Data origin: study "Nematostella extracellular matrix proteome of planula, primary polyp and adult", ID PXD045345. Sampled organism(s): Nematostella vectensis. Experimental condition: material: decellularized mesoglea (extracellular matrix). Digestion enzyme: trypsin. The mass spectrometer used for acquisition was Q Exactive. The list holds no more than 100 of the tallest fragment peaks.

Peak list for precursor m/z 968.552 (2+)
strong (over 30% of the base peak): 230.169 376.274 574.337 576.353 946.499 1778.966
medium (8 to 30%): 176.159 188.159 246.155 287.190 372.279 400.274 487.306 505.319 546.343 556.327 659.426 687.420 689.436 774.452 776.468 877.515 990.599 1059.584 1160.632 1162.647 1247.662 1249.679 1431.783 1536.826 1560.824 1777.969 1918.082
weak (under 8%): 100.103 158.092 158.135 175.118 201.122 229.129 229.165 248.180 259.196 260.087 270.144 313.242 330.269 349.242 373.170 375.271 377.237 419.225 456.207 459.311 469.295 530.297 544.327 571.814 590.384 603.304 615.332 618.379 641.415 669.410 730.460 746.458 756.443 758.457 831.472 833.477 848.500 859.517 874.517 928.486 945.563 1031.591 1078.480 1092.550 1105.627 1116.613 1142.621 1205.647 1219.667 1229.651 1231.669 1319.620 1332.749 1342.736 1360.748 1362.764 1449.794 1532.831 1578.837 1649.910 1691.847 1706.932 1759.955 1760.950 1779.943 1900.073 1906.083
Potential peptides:
  [+229.1629]-GLSSISGDITSLAEK[+229.1629] (0.99)
Modified residues: a TMT 6/10/11-plex tag on the N-terminus and a TMT 6/10/11-plex tag on K15
Matched intensity: 76%
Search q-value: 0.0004
Order taken from the database: none
Peak annotations:
* 376.274 = y1
* 505.319 = y2
* 576.353 = y3
* 689.436 = y4
* 776.468 = y5
* 877.515 = y6
* 990.599 = y7
* 1105.627 = y8
* 1162.647 = y9
* 1249.679 = y10
* 1362.764 = y11
* 1449.794 = y12
* 1536.826 = y13
* 1649.910 = y14
* 287.190 = b1
* 400.274 = b2
* 487.306 = b3
* 574.337 = b4
* 687.420 = b5
* 774.452 = b6
* 831.472 = b7
* 946.499 = b8
* 1059.584 = b9
* 1160.632 = b10
* 1247.662 = b11
* 1360.748 = b12
* 1431.783 = b13
* 1560.824 = b14
* 758.457 = y5-H2O
* 1231.669 = y10-H2O
* 469.295 = b3-H2O
* 556.327 = b4-H2O
* 669.410 = b5-H2O
* 756.443 = b6-H2O
* 928.486 = b8-H2O
* 1142.621 = b10-H2O
* 1229.651 = b11-H2O
* 1342.736 = b12-H2O
* 259.196 = a1
* 372.279 = a2
* 459.311 = a3
* 546.343 = a4
* 659.426 = a5
* 746.458 = a6
* 1031.591 = a9
* 1219.667 = a11
* 1332.749 = a12
* 1532.831 = a14
* 201.122 = internal LS
* 260.087 = internal SGD
* 373.170 = internal ISGD
* 230.169 = tag ion